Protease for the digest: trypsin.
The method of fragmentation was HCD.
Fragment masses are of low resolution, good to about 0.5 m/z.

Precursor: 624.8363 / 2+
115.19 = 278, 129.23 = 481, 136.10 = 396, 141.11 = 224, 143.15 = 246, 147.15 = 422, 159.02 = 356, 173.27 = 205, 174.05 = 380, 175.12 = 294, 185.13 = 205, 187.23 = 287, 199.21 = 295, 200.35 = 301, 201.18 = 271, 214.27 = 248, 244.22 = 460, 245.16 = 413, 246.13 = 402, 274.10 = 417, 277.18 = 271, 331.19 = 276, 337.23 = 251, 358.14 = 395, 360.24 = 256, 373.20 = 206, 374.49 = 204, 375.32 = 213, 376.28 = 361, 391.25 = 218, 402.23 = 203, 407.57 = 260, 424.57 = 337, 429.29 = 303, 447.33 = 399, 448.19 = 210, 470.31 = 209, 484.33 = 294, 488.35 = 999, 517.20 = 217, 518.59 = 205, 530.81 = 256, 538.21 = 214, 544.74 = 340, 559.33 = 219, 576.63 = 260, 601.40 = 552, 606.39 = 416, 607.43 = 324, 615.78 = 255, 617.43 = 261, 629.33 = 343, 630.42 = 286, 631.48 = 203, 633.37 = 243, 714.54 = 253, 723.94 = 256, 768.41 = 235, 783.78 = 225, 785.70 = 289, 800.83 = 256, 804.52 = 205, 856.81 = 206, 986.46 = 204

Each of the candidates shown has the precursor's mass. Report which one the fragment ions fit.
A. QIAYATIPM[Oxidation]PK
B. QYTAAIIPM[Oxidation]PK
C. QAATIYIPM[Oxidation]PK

Answer: B
Matched ions (b and y): 5 for A, 9 for B and 6 for C.

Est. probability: 99%
Assignments: 129.23 y1-H2O+; 136.10 Y immonium; 147.15 y1+; 244.22 y2+; 274.10 b2-H2O+; 373.20 y3-H2O+; 376.28 b3-NH3+; 391.25 y3+; 447.33 b4-NH3+; 470.31 y4-H2O+; 488.35 y4+; 517.20 b5-H2O+; 601.40 y5+; 615.78 parent-H2O++; 714.54 y6+